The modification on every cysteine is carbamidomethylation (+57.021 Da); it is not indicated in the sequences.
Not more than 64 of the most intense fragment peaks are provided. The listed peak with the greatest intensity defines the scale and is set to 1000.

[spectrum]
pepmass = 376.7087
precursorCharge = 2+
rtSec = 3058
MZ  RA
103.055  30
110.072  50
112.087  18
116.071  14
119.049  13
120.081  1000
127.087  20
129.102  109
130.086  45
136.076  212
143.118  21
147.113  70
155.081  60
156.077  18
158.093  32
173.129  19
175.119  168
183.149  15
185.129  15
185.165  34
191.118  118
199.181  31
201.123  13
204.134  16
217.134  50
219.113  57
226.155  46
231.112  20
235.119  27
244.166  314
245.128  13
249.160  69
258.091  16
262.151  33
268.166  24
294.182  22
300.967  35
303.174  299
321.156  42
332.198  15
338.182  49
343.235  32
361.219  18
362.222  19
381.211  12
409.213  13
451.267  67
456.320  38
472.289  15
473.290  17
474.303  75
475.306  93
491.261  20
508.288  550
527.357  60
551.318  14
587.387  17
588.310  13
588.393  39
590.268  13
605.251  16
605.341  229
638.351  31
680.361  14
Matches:
- KAGSFSR [tentative, 45%]
- AASAIYR via the M+1 peak [doubtful, 20%]
Neutral mass: 751.403 Da
Peak annotations, taking the likeliest candidate: 112.087 immonium R-NH3; 120.081 immonium F; 158.093 y1-NH3; 175.119 y1; 245.128 y2-NH3; 262.151 y2; 409.213 y3; 491.261 b5

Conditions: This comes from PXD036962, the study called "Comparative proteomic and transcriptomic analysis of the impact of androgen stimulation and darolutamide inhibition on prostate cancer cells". The sample comes from Homo sapiens. The sample: strain: VCaP; material: prostate cancer cell line. Digestion was done with trypsin. MS instrument: Q Exactive Plus | fragmentation: HCD.